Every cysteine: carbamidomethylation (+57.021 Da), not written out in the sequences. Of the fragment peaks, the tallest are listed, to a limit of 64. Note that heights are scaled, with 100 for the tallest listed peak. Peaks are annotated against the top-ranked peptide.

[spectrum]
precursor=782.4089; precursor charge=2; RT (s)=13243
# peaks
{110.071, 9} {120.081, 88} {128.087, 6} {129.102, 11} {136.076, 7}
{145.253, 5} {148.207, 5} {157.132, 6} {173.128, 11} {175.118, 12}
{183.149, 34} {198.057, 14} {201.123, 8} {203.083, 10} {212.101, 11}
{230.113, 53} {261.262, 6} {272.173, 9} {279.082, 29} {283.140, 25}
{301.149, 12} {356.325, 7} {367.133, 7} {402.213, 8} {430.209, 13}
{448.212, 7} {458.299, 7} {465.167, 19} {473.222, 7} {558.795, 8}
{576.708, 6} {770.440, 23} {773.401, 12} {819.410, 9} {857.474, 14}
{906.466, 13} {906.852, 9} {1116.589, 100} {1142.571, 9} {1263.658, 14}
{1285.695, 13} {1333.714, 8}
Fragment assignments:
175.118  y1
819.410  y7
906.466  y8
1116.589  y10
558.795  y10^2
1263.658  y11
230.113  b2
301.149  b3
448.212  b4
212.101  b2-H2O
283.140  b3-H2O
430.209  b4-H2O
773.401  precursor-H2O^2
173.128  internal IS-CO
201.123  internal IS
120.081  F immonium
ID: QTAFPISSVSLEER (highly likely)
Mods: none
Mass error: +5.9 ppm
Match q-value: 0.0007
Protein: Uncharacterized protein (TRIADDRAFT_25536, B3RXS1)
Residues whose order the peaks leave open: Q1-T2, P5-I6, S8-E13

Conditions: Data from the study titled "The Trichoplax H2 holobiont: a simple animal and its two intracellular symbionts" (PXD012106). The sample derives from Trichoplax sp. H2. Experimental condition: material: whole animals. The digesting enzyme was trypsin. Fragment spectra were generated by HCD and measured on Q Exactive.